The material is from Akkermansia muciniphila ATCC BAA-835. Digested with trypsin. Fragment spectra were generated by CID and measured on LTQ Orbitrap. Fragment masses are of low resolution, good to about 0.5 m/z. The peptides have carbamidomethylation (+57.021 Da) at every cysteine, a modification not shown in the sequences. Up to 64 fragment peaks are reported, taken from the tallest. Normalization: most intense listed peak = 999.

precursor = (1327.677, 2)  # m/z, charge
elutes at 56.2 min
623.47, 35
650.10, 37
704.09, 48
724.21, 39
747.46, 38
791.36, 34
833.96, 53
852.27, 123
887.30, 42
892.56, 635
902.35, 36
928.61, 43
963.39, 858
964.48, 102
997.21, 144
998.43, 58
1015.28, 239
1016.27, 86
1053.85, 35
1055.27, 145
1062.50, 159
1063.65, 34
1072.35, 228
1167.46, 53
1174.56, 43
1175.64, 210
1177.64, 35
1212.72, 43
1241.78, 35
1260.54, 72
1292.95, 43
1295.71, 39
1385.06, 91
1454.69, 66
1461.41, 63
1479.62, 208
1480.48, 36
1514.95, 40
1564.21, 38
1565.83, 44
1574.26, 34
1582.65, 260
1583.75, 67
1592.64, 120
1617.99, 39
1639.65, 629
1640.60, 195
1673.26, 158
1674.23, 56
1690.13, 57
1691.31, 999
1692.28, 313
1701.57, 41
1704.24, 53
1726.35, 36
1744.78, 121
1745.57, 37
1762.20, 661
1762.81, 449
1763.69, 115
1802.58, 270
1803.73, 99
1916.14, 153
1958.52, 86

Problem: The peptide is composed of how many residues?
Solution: 22 amino acid residues.

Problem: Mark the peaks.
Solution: 892.56 y7+; 963.39 y8+; 1062.50 y9+; 1175.64 y10+; 1582.65 y13+; 1639.65 y14+; 1802.58 y15+; 1916.14 y16+; 1177.64 y19++; 1241.78 y20++; 852.27 b7+; 1015.28 b8+; 1072.35 b9+; 1479.62 b12+; 1592.64 b13+; 1762.81 b15+; 1565.83 y13-NH3+; 997.21 b8-H2O+; 1055.27 b9-NH3+; 1744.78 b15-H2O+; 964.48 y8+ isotope; 1016.27 b8+ isotope; 1063.65 y9+ isotope; 1480.48 b12+ isotope; 1583.75 y13+ isotope; 1640.60 y14+ isotope; 1763.69 b15+ isotope; 1803.73 y15+ isotope

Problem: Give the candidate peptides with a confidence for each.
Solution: ATQYQFLYGPYFLVAPVYQETR
Chance of being right: 99%

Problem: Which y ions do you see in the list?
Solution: y7, y8, y9, y10, y13, y14, y15, y16, y19 and y20.